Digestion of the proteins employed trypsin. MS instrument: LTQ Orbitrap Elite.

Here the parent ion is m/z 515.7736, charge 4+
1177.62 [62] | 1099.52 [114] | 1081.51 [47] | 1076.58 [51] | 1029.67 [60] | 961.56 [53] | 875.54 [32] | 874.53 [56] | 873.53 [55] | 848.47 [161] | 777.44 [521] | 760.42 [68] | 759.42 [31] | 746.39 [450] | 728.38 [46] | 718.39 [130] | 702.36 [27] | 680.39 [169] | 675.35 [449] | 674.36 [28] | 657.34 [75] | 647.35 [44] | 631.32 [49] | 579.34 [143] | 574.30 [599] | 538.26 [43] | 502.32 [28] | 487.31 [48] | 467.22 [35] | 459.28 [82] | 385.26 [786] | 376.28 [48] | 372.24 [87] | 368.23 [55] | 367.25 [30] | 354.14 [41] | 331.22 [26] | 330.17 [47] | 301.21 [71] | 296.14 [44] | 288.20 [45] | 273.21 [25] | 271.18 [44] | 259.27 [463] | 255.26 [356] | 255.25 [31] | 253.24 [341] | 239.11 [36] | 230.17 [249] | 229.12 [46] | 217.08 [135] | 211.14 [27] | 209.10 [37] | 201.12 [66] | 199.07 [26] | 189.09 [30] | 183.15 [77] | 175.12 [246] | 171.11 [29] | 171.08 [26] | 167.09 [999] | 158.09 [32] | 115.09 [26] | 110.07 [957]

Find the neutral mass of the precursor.
2059.065 Da = 4 × (m/z − 1.00728).

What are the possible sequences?
(tmt)-AASDTAHTDLAPTH(cam)PIR [strong]

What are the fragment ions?
immonium H: 110.07
y_1-NH3: 158.09
y_1: 175.12
internal PI-CO: 183.15
internal DT-CO: 189.09
internal DT-H2O: 199.07
internal DL-CO: 201.12
internal AH: 209.10
internal PI: 211.14
internal DT: 217.08
internal DL: 229.12
whole tag: 230.17
internal HT: 239.11
y_2-NH3: 271.18
a_1: 273.21
y_2: 288.20
internal TH(cam): 296.14
b_1: 301.21
internal TDL: 330.17
internal HTD: 354.14
y_3-H2O: 367.25
y_3-NH3: 368.23
b_2: 372.24
y_3: 385.26
b_3: 459.28
internal HTDL: 467.22
b_4: 574.30
y_4: 579.34
a_5: 647.35
b_5-H2O: 657.34
b_5: 675.35
y_5: 680.39
a_6: 718.39
b_6-H2O: 728.38
b_6: 746.39
y_6-H2O: 759.42
y_6-NH3: 760.42
y_6: 777.44
y_7: 848.47
y_8: 961.56
y_9: 1076.58
b_9-H2O: 1081.51
b_9: 1099.52
y_10: 1177.62

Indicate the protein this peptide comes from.
14-3-3 protein epsilon (MGAL_10B038779, A0A8B6GKK5), residues 308 to 324.

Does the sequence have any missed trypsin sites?
Zero.

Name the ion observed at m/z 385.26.
m/z: 385.26 | Ion: y_3 | Description: the last 3 residues (PIR), charge 1+